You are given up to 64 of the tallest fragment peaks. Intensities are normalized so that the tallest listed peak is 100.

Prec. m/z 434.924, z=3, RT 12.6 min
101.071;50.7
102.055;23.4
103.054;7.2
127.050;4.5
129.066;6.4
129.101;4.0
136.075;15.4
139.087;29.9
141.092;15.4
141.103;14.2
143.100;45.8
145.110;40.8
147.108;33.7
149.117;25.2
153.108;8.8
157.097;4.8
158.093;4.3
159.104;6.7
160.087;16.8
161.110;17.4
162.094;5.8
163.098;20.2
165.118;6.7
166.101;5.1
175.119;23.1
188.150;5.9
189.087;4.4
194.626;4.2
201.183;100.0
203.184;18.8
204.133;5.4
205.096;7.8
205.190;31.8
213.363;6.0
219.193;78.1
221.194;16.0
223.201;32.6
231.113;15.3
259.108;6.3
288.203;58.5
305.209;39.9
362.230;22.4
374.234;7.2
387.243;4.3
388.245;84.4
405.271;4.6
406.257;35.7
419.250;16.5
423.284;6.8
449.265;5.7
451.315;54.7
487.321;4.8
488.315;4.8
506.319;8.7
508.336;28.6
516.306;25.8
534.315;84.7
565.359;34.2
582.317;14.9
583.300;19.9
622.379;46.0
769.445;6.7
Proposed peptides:
* (itraq8)-TQFGGGK(itraq8), probability 0.99
Modified residues: an iTRAQ 8-plex tag on the N-terminus and an iTRAQ 8-plex tag on K7 | Molecular formula: C44[13C]14H95N15[15N]2O16 | Observed mass: 1301.750 Da | Order not fixed by the main ion series: none
Assignments: y1 = 451.315; y2 = 508.336; y3 = 565.359; y4 = 622.379; y5 = 769.445; b1 = 406.257; b2 = 534.315; b2-H2O = 516.306; a2 = 506.319; imm. Q = 101.071; cleaved tag = 305.209

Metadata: Organism of origin: Acanthochromis polyacanthus. The peptides result from digestion with trypsin. MS instrument: Q Exactive HF.